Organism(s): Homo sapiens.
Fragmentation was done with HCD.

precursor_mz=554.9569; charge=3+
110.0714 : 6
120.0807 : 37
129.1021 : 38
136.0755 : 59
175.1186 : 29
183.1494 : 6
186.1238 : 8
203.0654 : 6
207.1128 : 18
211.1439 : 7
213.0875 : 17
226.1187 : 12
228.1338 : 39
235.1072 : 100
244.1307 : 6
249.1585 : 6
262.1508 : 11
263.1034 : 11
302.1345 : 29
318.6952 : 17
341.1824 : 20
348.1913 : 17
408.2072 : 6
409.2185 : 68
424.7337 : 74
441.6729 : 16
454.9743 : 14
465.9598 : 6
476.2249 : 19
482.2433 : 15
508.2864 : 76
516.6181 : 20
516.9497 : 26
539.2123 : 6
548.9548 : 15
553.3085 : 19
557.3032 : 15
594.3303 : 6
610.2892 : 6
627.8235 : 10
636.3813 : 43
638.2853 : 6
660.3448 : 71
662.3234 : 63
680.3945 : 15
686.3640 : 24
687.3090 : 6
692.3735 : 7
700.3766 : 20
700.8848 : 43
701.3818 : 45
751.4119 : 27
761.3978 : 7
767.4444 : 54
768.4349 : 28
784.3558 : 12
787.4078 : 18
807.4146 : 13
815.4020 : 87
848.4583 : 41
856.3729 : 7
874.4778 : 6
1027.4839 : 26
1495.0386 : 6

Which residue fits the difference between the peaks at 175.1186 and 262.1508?
The spacing of 87.0322 matches serine (S), whose residue mass is 87.0320.

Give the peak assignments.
{"175.12": "y1", "262.15": "y2", "409.22": "y3", "508.29": "y4", "636.38": "y5", "318.70": "y5++", "751.41": "y6", "848.46": "y7", "424.73": "y7++", "594.33": "y10++", "700.88": "y12++", "516.62": "y13+++", "263.10": "b2", "476.22": "b4", "686.36": "b6", "815.40": "b7", "408.21": "b7++", "1027.48": "b9", "627.82": "b11++", "692.37": "y12-NH3++", "235.11": "a2", "787.41": "a7", "548.95": "p-H2O+++", "183.15": "int. PL-CO", "211.14": "int. PL", "213.09": "int. PD", "244.13": "int. DK", "341.18": "int. PDK", "120.08": "imm F", "516.95": "y13+++ M+1", "701.38": "y12++ M+1"}

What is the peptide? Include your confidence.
{"DFGRPLEPDKVFSR": "99%"}